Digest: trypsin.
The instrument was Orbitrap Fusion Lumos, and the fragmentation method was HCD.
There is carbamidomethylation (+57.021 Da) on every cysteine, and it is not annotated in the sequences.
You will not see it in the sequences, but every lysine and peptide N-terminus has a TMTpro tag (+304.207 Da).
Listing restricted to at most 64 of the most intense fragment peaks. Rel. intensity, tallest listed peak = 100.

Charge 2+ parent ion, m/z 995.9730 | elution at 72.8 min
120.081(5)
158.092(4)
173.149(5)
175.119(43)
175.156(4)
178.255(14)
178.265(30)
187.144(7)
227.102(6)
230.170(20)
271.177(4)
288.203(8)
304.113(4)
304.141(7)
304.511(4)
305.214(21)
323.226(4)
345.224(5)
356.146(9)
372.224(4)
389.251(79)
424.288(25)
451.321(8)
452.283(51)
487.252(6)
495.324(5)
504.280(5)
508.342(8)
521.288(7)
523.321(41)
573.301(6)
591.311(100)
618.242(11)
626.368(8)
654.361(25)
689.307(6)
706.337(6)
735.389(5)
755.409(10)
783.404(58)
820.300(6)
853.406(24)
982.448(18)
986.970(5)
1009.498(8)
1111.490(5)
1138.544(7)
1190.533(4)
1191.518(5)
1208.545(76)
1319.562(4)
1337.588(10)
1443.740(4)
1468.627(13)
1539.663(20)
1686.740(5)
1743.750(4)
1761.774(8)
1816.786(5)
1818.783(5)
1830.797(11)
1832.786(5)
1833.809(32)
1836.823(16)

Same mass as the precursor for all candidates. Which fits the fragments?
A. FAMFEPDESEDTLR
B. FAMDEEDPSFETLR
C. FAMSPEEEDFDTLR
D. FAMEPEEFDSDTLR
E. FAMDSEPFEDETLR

Candidate D: FAMEPEEFDSDTLR.

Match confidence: 0.99
Fragment assignments:
Imm-F 120.08
y1-17 158.09
y1 175.12
internal EP 227.10
y2-17 271.18
y2 288.20
internal SDT 304.11
tag ion 305.21
internal EPE 356.15
y3-17 372.22
y3 389.25
a1 424.29
b1 452.28
y4-17 487.25
a2 495.32
y4 504.28
b2 523.32
y5-18 573.30
y5 591.31
internal PEEFD 618.24
a3 626.37
b3 654.36
y6-17 689.31
y6 706.34
a4 755.41
b4 783.40
y7 853.41
y8 982.45
precursor-18^2+ 986.97
b6 1009.50
y9 1111.49
b7 1138.54
y10-18 1190.53
y10-17 1191.52
y10 1208.55
y11 1337.59
y12 1468.63
y13 1539.66